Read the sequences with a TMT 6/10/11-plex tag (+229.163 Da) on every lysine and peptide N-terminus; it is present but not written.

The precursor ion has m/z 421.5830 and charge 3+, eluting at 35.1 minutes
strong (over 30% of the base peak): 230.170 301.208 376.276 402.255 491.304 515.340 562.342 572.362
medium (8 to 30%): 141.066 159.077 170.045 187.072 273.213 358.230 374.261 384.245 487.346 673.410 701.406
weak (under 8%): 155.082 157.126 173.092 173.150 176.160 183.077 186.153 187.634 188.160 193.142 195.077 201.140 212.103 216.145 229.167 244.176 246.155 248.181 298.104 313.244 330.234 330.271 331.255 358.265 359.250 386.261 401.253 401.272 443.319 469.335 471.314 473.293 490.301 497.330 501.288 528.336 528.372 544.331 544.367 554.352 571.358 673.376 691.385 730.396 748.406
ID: ATLGEADK
Confidence: very high
Next best: n/a
Elemental formula: C49[13C]8H97N11[15N]2O18
Cleavages seen: 7 of 7
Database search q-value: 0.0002
Protein match: Alpha-actinin, sarcomeric (Actn, P18091)
Position in protein: 588-595
Organism: Drosophila melanogaster
Order taken from the database: none
Peak labels:
* 159.077 = internal GE-CO
* 187.072 = internal GE
* 230.170 = cleaved tag
* 246.155 = y2++
* 273.213 = a1
* 301.208 = b1
* 358.265 = y1-H2O
* 359.250 = y1-NH3
* 374.261 = a2
* 376.276 = y1
* 384.245 = b2-H2O
* 402.255 = b2
* 473.293 = y2-H2O
* 487.346 = a3
* 491.304 = y2
* 497.330 = b3-H2O
* 515.340 = b3
* 544.331 = y3-H2O
* 544.367 = a4
* 554.352 = b4-H2O
* 562.342 = y3
* 572.362 = b4
* 673.376 = y4-H2O
* 673.410 = a5
* 691.385 = y4
* 701.406 = b5
* 730.396 = y5-H2O
* 748.406 = y5

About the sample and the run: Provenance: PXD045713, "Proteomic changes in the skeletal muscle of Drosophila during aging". This sample is of Drosophila melanogaster origin. Conditions of this sample: run type: fraction series; strain: w1118; material: thorax (skeletal muscle), male; mixed conditions: age 1 week and 8 weeks; fraction: 10. The digestion used trypsin. MS instrument: Orbitrap Fusion | fragmentation: HCD.